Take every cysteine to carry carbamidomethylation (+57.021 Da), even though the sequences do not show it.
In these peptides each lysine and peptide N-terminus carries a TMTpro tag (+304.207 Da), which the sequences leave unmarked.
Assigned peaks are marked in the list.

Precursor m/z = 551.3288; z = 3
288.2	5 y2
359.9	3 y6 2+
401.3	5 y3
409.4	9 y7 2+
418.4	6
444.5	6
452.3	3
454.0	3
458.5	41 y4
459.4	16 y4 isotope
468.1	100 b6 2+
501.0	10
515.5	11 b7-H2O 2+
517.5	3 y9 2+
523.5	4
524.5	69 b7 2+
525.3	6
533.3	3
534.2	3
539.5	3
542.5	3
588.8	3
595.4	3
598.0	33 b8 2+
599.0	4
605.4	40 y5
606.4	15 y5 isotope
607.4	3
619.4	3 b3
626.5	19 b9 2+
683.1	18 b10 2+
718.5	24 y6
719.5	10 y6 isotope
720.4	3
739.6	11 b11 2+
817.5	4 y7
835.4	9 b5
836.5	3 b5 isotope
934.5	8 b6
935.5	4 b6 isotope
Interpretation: SLNTDVLFGLLR, 99%
PTMs: only the fixed ones
Share of listed intensity explained: 88%
Protein: Pre-mRNA-splicing factor ATP-dependent RNA helicase PRP16 (DHX38, Q92620)
Residues: 658-669
Precursor neutral mass: 1650.965 Da
Order not shown by the fragments: S1-N3, T4-D5

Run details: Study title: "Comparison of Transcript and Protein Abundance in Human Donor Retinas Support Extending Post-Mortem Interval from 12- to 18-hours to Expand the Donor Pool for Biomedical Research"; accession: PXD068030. The sample originates from Homo sapiens. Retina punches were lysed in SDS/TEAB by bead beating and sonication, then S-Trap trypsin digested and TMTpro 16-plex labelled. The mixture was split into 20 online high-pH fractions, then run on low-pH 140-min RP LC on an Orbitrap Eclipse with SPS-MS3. Conditions of this sample: material: retina (macular punch inferior to fovea); mixed in multiplex: post-mortem interval 12 h and 18 h, 7 donors; fraction: high pH fraction 33% acetonitrile. Enzyme used for proteolysis: trypsin. Which instrument and fragmentation? Orbitrap Eclipse and CID. Fragment masses are of low resolution, good to about 0.5 m/z.